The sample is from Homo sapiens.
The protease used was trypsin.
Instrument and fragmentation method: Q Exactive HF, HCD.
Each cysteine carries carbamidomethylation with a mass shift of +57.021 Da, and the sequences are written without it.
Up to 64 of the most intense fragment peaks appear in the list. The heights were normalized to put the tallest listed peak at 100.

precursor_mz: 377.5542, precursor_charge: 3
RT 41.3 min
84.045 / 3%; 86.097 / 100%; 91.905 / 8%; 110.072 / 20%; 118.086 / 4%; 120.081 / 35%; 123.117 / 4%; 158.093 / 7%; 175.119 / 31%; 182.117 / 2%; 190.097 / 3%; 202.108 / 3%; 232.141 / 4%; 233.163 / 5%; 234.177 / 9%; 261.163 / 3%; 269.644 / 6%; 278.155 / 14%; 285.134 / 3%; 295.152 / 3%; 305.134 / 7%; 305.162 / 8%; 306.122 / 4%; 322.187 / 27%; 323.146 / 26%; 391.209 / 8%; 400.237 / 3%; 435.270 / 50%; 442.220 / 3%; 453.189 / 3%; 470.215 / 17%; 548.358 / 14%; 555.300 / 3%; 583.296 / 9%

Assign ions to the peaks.
175.119 (y1 +R); 322.187 (y2 +F); 435.270 (y3 +L); 548.358 (y4 +I); 323.146 (b3 +ANH); 470.215 (b4 +F); 583.296 (b5 +L); 305.162 (y2-NH3); 305.134 (b3-H2O); 306.122 (b3-NH3); 453.189 (b4-NH3); 158.093 (a2); 295.152 (a3); 442.220 (a4); 555.300 (a5); 285.134 (internal HF); 86.097 (imm(L/I)); 110.072 (imm(H)); 120.081 (imm(F))

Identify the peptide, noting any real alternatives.
ANHFLILFR - 0.99

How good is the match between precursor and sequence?
The calculated m/z comes out at 377.5538, for an error of +1.0 ppm.

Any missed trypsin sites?
No, none.